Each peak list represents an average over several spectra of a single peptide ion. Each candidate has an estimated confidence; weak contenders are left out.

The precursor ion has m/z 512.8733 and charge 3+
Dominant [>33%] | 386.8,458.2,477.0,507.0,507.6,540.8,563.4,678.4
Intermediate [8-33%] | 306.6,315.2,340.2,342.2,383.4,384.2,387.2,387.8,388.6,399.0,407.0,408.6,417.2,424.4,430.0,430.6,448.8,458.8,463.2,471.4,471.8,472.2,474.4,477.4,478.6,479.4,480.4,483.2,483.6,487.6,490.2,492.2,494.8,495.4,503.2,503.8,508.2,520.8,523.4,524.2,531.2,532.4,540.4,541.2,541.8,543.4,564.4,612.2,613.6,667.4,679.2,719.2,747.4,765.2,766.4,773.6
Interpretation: VQDDPGC(+57.02)SDAC(+57.02)QGK
Est. probability: 0.99
Competing matches: n/a
Mods: carbamidomethylation on C7 and carbamidomethylation on C11; Elemental formula: C58H93N19O26S2; Calculated mass: 1535.5981 Da; Residues whose order the peaks leave open: V1-D4, P5-G6, C11-Q12, G13-K14
Peaks accounted for: 315.2 [a3+ or y3-NH3+]; 383.4 [y7++]; 386.8 [b7++]; 458.2 [b4+]; 463.2 [y8++]; 492.2 [y4+]; 507.0 [precursor-H2O+++]; 523.4 [b10++]; 540.4 [y10++]; 563.4 [y5+]; 564.4 [y5+ isotope]; 612.2 [b6+]; 667.4 [b12++]; 678.4 [y6+]; 765.2 [y7+]

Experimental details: The sample derives from Danio rerio. The technique used to fragment the peptides was CID. Fragment tolerance: 0.5 m/z.